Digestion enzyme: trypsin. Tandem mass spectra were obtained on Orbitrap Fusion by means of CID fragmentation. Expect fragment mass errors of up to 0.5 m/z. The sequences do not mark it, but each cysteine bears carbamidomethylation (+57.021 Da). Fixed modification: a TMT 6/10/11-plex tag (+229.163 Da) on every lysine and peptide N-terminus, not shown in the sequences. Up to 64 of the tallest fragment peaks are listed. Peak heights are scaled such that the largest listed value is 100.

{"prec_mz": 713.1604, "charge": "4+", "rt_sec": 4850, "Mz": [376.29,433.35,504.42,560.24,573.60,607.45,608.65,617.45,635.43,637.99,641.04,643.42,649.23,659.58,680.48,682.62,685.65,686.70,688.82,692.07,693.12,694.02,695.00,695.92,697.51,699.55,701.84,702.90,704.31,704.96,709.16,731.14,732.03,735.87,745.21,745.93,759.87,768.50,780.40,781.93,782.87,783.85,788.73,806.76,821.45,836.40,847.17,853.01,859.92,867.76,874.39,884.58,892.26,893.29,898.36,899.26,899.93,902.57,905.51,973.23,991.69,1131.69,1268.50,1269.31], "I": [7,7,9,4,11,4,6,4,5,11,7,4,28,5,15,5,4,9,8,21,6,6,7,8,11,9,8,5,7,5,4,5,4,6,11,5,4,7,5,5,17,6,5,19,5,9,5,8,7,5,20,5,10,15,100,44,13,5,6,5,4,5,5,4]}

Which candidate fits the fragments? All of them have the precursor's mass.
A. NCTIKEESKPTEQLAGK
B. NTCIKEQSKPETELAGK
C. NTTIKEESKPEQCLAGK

Option: C; peptide: NTTIKEESKPEQCLAGK. Matched b and y fragment ions: 10 for A, 11 for B and 21 for C.

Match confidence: high
Ion assignments:
m/z 649.23: b11^3
m/z 692.07: b12^3
m/z 806.76: b15^3
m/z 782.87: b14^3
m/z 899.93: b10-H2O^2 or b10-NH3^2
m/z 745.21: y9^2 or b13^3
m/z 573.60: b6^2
m/z 637.99: b7^2
m/z 504.42: y3
m/z 836.40: y16^3
m/z 853.01: y11^2
m/z 376.29: y1
m/z 433.35: y2
m/z 905.51: y6
m/z 659.58: b4
m/z 788.73: y10^2
m/z 973.23: b11^2
m/z 1131.69: y8
m/z 617.45: y4